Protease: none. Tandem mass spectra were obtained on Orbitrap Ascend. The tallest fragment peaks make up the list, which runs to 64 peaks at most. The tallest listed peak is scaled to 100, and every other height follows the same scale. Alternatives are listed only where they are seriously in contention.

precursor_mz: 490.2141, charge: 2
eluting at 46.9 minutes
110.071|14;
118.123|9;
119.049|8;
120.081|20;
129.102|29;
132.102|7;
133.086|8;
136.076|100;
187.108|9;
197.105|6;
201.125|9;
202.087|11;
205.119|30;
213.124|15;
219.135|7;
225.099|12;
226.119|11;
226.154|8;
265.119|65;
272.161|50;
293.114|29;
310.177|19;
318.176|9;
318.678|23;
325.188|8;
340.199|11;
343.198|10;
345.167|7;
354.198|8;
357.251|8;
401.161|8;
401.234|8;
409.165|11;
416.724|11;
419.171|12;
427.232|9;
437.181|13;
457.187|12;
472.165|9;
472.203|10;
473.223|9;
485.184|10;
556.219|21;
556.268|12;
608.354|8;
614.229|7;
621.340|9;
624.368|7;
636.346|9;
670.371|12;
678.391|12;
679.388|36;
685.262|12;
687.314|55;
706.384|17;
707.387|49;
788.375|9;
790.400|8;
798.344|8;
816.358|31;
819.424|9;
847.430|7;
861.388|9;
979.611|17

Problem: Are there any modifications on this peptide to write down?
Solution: No.

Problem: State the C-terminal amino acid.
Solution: It is leucine or isoleucine (L/I).

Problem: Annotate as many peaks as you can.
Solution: 136.08 is Y immonium, 265.12 is a2+, 687.31 is y6+, 816.36 is y7+, 293.11 is b2+, 110.07 is H immonium, 340.20 is y3+, 485.18 is int(MESH), 427.23 is y4+, 798.34 is y7-H2O+, 132.10 is y1+

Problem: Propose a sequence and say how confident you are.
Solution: YEMESHAI 0.99

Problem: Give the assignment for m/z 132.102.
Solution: m/z 132.102 is due to y1+, that is, the last residue (I), charge 1+.